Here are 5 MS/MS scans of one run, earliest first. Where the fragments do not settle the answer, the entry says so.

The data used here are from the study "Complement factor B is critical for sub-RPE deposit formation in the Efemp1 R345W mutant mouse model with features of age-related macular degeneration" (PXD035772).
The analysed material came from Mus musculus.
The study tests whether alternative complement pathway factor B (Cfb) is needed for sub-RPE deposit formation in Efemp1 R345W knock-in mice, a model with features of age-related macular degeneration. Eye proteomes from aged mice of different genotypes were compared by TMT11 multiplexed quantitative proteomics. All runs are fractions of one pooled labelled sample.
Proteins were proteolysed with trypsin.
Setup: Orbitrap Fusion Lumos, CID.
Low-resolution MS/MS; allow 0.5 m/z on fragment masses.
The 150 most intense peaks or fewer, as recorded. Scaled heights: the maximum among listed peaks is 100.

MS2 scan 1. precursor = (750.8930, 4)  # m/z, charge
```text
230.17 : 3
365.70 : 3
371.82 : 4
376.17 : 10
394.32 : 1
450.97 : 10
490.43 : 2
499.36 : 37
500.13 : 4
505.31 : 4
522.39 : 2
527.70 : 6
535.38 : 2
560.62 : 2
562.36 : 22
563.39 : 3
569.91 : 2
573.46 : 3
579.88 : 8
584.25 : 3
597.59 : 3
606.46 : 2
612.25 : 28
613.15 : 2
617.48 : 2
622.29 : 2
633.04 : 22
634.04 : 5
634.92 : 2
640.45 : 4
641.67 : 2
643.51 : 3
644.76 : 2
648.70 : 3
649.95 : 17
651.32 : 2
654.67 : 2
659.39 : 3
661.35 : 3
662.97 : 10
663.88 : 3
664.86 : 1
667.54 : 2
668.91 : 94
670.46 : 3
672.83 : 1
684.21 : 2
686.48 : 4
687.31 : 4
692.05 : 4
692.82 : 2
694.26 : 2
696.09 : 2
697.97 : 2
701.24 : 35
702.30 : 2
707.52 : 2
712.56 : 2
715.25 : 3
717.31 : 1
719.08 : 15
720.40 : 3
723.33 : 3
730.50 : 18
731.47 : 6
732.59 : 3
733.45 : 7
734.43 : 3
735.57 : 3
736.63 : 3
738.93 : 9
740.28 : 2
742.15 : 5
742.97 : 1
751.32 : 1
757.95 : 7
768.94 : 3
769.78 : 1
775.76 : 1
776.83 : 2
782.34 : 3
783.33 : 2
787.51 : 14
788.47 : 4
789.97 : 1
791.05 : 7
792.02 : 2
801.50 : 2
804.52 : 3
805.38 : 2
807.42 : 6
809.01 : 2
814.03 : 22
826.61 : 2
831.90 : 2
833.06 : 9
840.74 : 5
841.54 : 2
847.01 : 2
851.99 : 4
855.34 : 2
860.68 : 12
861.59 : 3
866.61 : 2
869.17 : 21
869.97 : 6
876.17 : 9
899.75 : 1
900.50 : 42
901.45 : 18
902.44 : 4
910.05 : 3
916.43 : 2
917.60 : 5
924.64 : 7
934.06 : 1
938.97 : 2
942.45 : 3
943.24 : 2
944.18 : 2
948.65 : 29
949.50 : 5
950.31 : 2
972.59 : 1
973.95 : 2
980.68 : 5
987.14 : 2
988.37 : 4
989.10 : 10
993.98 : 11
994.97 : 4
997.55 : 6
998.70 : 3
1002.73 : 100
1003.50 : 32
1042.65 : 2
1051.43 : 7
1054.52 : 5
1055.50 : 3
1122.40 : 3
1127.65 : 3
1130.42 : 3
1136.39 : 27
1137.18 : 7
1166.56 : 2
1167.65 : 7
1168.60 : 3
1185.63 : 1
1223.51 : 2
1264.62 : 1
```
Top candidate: (+229.16)-GP(+15.99)RGETGPAGRP(+15.99)GEVGPP(+15.99)GPP(+15.99)GPAGEK(+229.16) - about even / (+229.16)-GPRGETGP(+15.99)AGRP(+15.99)GEVGPP(+15.99)GPP(+15.99)GPAGEK(+229.16) - less likely
Peak identities under the best match: [(1002.73, "y19^2 or b19^2"), (668.91, "y19^3 or b19^3"), (900.50, "y7 or b7"), (499.36, "b8^2 or y8^2"), (701.24, "y20^3 or b20^3"), (612.25, "b17^3"), (1136.39, "b22^2"), (633.04, "y11^2"), (562.36, "y3"), (814.03, "b24^3"), (869.17, "b16^2"), (730.50, "y5"), (649.95, "b18^3"), (787.51, "y6"), (860.68, "y16^2"), (450.97, "b7^2 or y7^2"), (376.17, "y1"), (833.06, "b25^3"), (738.93, "b21^3"), (876.17, "b26^3"), (579.88, "b16^3"), (1167.65, "y10"), (731.47, "y5 M+1"), (1054.52, "y9"), (505.31, "y2"), (788.47, "y6 M+1"), (1168.60, "y10 M+1"), (1055.50, "y9 M+1")]

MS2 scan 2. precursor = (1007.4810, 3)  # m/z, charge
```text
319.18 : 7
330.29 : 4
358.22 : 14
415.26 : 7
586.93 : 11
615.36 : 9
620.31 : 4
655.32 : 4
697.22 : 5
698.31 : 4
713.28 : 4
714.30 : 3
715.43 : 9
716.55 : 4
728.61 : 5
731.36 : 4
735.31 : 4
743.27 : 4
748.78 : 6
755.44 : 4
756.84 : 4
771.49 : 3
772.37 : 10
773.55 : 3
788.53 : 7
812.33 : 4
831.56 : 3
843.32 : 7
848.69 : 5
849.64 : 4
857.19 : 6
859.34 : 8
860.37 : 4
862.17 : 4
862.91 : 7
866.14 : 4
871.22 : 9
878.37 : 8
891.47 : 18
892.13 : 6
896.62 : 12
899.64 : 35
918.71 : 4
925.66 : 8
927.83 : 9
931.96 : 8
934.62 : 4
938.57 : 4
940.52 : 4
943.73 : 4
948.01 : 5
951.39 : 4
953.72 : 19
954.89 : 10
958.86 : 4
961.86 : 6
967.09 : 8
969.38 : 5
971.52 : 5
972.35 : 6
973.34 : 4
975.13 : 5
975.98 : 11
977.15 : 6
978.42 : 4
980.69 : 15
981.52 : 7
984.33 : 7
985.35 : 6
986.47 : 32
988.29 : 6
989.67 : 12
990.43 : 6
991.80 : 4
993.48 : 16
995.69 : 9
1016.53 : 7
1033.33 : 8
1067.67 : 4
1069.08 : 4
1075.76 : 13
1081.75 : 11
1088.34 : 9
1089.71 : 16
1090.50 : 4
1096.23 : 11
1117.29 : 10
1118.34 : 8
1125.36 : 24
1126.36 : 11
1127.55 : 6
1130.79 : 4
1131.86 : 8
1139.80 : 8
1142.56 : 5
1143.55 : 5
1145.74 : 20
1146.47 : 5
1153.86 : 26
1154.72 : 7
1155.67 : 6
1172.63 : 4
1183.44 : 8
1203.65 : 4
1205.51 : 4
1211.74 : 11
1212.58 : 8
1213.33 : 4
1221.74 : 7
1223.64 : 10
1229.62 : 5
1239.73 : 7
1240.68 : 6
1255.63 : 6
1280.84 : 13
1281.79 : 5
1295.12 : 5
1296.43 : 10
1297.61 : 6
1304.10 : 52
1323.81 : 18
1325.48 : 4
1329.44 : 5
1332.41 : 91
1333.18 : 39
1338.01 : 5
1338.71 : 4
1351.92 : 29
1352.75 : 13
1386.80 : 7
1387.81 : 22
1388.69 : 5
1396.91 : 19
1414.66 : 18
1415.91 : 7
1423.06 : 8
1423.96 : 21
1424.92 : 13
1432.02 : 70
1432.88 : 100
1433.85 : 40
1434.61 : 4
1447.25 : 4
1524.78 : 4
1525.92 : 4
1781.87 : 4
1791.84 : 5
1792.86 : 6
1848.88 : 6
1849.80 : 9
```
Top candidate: (+229.16)-QGPSGSSGERGPP(+15.99)GPMGP(+15.99)P(+15.99)GLAGPP(+15.99)GESGR - less likely / (+229.16)-QGPSGSSGERGPP(+15.99)GPM(+15.99)GPP(+15.99)GLAGPP(+15.99)GESGR - less likely / (+229.16)-QGPSGSSGERGPP(+15.99)GP(+15.99)MGPP(+15.99)GLAGPP(+15.99)GESGR - less likely
Peak identities under the best match: [(1332.41, "y29^2"), (1351.92, "b27^2"), (1153.86, "b23^2"), (1125.36, "b22^2"), (1423.96, "b29^2"), (1414.66, "b29-18^2"), (891.47, "b17^2"), (1089.71, "b21^2"), (358.22, "b1"), (896.62, "y19^2"), (1096.23, "y23^2"), (1211.74, "y26^2"), (586.93, "b10^2"), (1296.43, "y14"), (772.37, "y8"), (715.43, "y7"), (995.69, "b19-18^2 or y11-18"), (615.36, "b11^2"), (1033.33, "b20^2"), (1183.44, "y25^2"), (843.32, "y9"), (1239.73, "y13"), (319.18, "y3"), (1016.53, "b9"), (415.26, "b2"), (1240.68, "y13 M+1"), (1848.88, "y20"), (1792.86, "y19 M+1"), (1297.61, "y14 M+1"), (948.01, "b18^2"), (1791.84, "y19"), (1229.62, "b11"), (1524.78, "y16"), (1067.67, "y22^2"), (1172.63, "b10"), (1781.87, "b17"), (1525.92, "y16 M+1"), (743.27, "b6"), (716.55, "y7 M+1"), (330.29, "a1"), (773.55, "y8 M+1")]

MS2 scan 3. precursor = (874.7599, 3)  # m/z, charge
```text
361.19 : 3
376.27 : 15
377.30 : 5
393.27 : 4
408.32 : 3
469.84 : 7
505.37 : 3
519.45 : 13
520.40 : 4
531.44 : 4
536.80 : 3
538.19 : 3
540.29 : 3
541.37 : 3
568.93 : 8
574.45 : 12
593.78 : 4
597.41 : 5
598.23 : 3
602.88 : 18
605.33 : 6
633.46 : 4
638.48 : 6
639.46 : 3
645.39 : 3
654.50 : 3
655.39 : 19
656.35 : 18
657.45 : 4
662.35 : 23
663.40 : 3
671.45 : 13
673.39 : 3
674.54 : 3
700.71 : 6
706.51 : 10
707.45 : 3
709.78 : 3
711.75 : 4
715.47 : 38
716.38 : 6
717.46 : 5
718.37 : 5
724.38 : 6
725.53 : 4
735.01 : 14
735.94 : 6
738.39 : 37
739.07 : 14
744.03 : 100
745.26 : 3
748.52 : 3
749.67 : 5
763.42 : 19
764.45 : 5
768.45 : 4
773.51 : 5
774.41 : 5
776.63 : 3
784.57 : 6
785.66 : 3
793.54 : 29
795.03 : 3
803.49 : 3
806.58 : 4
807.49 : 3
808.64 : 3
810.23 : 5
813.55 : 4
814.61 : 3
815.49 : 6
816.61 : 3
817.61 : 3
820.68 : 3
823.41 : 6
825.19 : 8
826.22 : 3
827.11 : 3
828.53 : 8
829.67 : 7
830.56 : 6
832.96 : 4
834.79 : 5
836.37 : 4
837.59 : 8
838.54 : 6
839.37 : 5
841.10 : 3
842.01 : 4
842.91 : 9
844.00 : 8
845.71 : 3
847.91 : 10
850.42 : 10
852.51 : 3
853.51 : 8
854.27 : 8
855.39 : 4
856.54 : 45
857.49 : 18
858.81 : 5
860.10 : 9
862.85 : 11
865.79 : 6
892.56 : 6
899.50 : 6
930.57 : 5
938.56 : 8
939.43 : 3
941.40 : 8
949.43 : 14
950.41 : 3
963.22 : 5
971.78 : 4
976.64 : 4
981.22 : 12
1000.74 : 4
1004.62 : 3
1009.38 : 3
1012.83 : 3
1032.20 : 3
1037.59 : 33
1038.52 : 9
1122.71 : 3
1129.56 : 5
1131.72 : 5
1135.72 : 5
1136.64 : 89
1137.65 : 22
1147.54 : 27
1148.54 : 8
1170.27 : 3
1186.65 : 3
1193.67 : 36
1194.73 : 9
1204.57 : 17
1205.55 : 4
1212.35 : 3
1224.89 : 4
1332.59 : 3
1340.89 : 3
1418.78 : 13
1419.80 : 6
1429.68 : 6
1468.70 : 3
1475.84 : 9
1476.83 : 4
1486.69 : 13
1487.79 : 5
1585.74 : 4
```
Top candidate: (+229.16)-TGPP(+15.99)GP(+15.99)P(+15.99)GVVGPQGPTGETGPM(+15.99)GER - less likely / (+229.16)-TGP(+15.99)P(+15.99)GPP(+15.99)GVVGPQGPTGETGPM(+15.99)GER - less likely / (+229.16)-TGPP(+15.99)GP(+15.99)P(+15.99)GVVGPQGPTGETGP(+15.99)MGER - less likely / (+229.16)-TGP(+15.99)P(+15.99)GPP(+15.99)GVVGPQGPTGETGP(+15.99)MGER - less likely
Peak identities under the best match: [(744.03, "y15^2"), (1136.64, "b10"), (715.47, "y14^2"), (738.39, "b14^2"), (1193.67, "b11"), (1037.59, "b9"), (793.54, "y16^2"), (1147.54, "y11"), (662.35, "y6"), (1137.65, "b10 M+1"), (655.39, "b5"), (763.42, "y7"), (602.88, "y12^2"), (1204.57, "y12"), (735.01, "y15-18^2"), (949.43, "y9"), (1486.69, "y15"), (519.45, "b9^2"), (1418.78, "b13"), (981.22, "b19^2"), (574.45, "y11^2"), (706.51, "y14-18^2"), (1038.52, "b9 M+1"), (842.91, "y17^2"), (1475.84, "b14"), (1194.73, "b11 M+1"), (1148.54, "y11 M+1"), (568.93, "b10^2"), (853.51, "a7"), (837.59, "b16^2"), (938.56, "b8"), (1419.80, "b13 M+1"), (1429.68, "y14"), (605.33, "y5"), (1487.79, "y15 M+1"), (764.45, "y7 M+1"), (1129.56, "y11-18"), (768.45, "b6"), (1205.55, "y12 M+1"), (1585.74, "y16"), (1476.83, "b14 M+1"), (939.43, "b8 M+1"), (663.40, "y6 M+1"), (950.41, "y9 M+1"), (361.19, "y3"), (1332.59, "y13")]

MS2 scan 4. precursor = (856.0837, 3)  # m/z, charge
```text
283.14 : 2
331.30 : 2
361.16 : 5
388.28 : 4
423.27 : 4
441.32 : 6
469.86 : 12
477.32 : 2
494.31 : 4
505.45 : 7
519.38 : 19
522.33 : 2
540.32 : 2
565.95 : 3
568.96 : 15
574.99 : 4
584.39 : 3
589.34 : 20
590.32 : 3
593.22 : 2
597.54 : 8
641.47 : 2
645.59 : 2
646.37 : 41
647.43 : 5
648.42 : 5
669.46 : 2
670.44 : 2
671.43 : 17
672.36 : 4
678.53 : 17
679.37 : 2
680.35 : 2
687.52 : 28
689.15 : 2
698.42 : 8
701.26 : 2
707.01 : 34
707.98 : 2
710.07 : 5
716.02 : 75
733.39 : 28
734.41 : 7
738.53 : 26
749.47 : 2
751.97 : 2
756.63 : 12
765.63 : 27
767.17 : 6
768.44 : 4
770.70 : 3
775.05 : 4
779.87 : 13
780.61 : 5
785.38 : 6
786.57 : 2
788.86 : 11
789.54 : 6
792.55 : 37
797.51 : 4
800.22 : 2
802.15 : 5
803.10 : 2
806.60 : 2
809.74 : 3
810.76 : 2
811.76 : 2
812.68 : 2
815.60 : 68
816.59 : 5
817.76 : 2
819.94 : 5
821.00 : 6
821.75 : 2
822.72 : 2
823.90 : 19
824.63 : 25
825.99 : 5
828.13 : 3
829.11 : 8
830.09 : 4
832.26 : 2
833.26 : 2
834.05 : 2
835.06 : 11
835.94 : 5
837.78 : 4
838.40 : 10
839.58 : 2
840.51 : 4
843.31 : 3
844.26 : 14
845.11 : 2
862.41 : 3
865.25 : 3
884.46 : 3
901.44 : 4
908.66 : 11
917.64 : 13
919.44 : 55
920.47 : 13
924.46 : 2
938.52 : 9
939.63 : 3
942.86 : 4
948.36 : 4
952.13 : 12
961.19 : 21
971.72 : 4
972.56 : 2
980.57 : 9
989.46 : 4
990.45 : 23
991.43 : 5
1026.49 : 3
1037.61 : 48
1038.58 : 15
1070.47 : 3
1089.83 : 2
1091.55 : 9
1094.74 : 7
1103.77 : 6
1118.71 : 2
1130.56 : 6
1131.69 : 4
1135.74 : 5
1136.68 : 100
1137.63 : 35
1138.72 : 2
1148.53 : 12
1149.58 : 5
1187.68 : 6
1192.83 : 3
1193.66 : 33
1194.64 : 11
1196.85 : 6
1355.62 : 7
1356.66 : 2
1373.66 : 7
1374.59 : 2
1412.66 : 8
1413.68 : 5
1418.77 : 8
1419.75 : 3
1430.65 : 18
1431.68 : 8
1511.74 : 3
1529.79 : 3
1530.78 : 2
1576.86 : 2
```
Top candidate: (+229.16)-TGP(+15.99)P(+15.99)GPP(+15.99)GVVGPQGTAGESGPMGER - more likely than not
Peak identities: [(1136.68, "b10"), (716.02, "y15^2"), (919.44, "y9"), (1037.61, "b9"), (646.37, "y6"), (1137.63, "b10 M+1"), (707.01, "y15-18^2"), (1193.66, "b11"), (687.52, "y14^2"), (733.39, "y7"), (765.63, "y16^2"), (738.53, "b14^2"), (824.63, "b16^2"), (990.45, "y10"), (961.19, "b19^2"), (589.34, "y5"), (519.38, "b9^2"), (1430.65, "y15"), (671.43, "b5"), (678.53, "y14-18^2"), (568.96, "b10^2"), (1038.58, "b9 M+1"), (917.64, "b18^2"), (920.47, "y9 M+1"), (779.87, "b15-18^2"), (1148.53, "y12"), (952.13, "b19-18^2"), (756.63, "y16-18^2"), (469.86, "b8^2"), (908.66, "b18-18^2"), (788.86, "b15^2"), (1194.64, "b11 M+1"), (938.52, "b8"), (980.57, "b20-18^2"), (1091.55, "y11"), (1431.68, "y15 M+1"), (1412.66, "y15-18"), (597.54, "b11^2"), (1418.77, "b13"), (734.41, "y7 M+1"), (1373.66, "y14"), (647.43, "y6 M+1"), (361.16, "y3"), (991.43, "y10 M+1"), (1149.58, "y12 M+1"), (768.44, "b6"), (901.44, "y9-18"), (574.99, "y12^2"), (672.36, "b5 M+1"), (388.28, "b2"), (862.41, "y8"), (1419.75, "b13 M+1"), (590.32, "y5 M+1"), (939.63, "b8 M+1"), (1529.79, "y16"), (1374.59, "y14 M+1"), (331.30, "b1"), (1530.78, "y16 M+1"), (1576.86, "b15")]

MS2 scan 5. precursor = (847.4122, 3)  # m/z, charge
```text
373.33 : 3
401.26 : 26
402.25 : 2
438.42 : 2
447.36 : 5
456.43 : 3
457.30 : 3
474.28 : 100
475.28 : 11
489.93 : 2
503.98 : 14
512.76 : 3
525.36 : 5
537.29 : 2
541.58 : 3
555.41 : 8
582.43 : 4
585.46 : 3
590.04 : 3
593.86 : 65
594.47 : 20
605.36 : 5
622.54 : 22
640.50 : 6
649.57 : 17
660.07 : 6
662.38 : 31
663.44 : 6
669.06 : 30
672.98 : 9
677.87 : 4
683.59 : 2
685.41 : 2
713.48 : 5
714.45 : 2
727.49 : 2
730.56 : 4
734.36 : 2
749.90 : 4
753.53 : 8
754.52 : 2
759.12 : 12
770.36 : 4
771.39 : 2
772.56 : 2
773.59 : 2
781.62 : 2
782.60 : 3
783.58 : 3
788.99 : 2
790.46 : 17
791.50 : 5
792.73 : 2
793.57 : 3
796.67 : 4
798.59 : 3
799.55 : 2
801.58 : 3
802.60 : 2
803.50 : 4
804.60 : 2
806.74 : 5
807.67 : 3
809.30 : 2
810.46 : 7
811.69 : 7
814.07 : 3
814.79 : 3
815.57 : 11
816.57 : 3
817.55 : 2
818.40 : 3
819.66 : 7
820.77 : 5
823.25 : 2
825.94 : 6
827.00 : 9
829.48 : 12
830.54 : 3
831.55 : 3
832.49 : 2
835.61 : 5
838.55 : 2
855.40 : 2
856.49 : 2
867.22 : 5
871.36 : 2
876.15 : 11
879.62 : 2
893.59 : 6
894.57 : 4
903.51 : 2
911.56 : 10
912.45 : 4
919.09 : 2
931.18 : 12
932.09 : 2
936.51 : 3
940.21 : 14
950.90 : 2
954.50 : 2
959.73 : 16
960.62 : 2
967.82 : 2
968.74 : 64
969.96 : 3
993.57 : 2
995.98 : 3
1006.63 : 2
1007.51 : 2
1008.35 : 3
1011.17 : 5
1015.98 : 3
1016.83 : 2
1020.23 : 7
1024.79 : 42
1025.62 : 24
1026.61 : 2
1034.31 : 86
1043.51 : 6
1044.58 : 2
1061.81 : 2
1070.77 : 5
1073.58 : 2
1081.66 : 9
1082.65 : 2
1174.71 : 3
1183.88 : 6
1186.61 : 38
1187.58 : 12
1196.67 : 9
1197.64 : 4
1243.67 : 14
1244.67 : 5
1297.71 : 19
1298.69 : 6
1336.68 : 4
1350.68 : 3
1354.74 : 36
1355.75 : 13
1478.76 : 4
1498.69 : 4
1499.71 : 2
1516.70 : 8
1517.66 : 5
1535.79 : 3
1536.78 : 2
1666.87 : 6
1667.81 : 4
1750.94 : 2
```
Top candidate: (+229.16)-GNPGPTGTIGDTGP(+15.99)P(+15.99)GLQGMP(+15.99)GER - more likely than not
Peak identities: [(474.28, "y4"), (1034.31, "b20^2"), (593.86, "y11^2"), (968.74, "b19^2"), (1024.79, "b9 or b20-18^2"), (1186.61, "y11"), (1354.74, "b13"), (662.38, "y6"), (669.06, "b13-18^2"), (401.26, "b2"), (622.54, "y12^2"), (1297.71, "b12"), (649.57, "b12^2"), (790.46, "y7"), (959.73, "b19-18^2"), (940.21, "b18^2"), (1243.67, "y12"), (1355.75, "b13 M+1"), (1187.58, "y11 M+1"), (931.18, "b18-18^2"), (759.12, "y15^2"), (876.15, "b17^2"), (475.28, "y4 M+1"), (815.57, "y16^2"), (911.56, "b8"), (1196.67, "b11"), (1081.66, "b10"), (672.98, "y13^2"), (1516.70, "y15"), (555.41, "b4"), (753.53, "b6"), (810.46, "b7"), (663.44, "y6 M+1"), (1298.69, "b12 M+1"), (791.50, "y7 M+1"), (605.36, "y5"), (1517.66, "y15 M+1"), (1244.67, "y12 M+1"), (677.87, "b13^2"), (1197.64, "b11 M+1"), (912.45, "b8 M+1"), (1336.68, "b13-18"), (730.56, "y14^2"), (373.33, "a2"), (1073.58, "y10"), (402.25, "b2 M+1"), (1750.94, "b17"), (1006.63, "b9-18"), (754.52, "b6 M+1"), (1082.65, "b10 M+1"), (903.51, "y8"), (1007.51, "b9-18 M+1")]